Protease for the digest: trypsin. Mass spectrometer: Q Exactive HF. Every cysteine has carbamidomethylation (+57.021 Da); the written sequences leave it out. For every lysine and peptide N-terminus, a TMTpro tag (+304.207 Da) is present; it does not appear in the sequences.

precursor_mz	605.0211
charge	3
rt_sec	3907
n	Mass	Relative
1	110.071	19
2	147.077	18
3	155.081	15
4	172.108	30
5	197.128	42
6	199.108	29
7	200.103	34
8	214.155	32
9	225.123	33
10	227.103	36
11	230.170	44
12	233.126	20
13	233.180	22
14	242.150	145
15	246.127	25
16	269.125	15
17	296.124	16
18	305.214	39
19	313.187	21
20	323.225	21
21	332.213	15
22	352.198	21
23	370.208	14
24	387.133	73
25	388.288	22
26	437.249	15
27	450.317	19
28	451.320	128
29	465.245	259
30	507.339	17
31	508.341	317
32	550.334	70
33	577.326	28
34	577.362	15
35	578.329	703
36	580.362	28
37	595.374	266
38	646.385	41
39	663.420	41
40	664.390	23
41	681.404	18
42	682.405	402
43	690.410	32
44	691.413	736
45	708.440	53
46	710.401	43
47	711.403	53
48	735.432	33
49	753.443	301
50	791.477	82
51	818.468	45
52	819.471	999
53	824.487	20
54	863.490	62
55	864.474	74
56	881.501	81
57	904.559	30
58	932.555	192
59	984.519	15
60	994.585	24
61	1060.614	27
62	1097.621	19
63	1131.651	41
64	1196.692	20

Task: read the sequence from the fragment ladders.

At charge 3+, a precursor m/z of 605.0211 gives a neutral mass of 1812.041 Da.

Series: y; read from: C-terminus; start: water plus a proton (19.018):
y1 451.320: +432.302 = K(+304.21)
y2 508.341: +57.021 = G
y3 595.374: +87.033 = S
y4 682.405: +87.031 = S
y5 753.443: +71.038 = A
y6 881.501: +128.058 = Q
y7 994.585: +113.084 = L/I
Gap between the last y ion and the whole peptide (MH+): 818.46 = an unread stretch

b series, N-terminal residue first, counted from a proton (1.007):
b1 465.245: +464.238 = C(+57.02) with the terminal +304.21
b2 578.329: +113.084 = L/I
b3 691.413: +113.084 = L/I
b4 819.471: +128.058 = Q
b5 932.555: +113.084 = L/I
b6 1060.614: +128.059 = Q
b7 1131.651: +71.037 = A

The peptide that matches is CLLQIQASSGK, with a calculated mass of 1812.042 Da. The ladders do not distinguish L from I.

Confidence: secure, 99%
Ions assigned: 451.320 y1+; 508.341 y2+; 595.374 y3+; 682.405 y4+; 753.443 y5+; 881.501 y6+; 994.585 y7+; 465.245 b1+; 578.329 b2+; 691.413 b3+; 819.471 b4+; 932.555 b5+; 1060.614 b6+; 1131.651 b7+; 577.362 y3-H2O+; 664.390 y4-H2O+; 735.432 y5-H2O+; 863.490 y6-H2O+; 864.474 y6-NH3+; 437.249 a1+; 550.334 a2+; 663.420 a3+; 791.477 a4+; 904.559 a5+; 172.108 internal QA-CO; 200.103 internal QA; 214.155 internal LQ-CO; 242.150 internal LQ; 313.187 internal IQA; 370.208 internal QIQ; 305.214 whole tag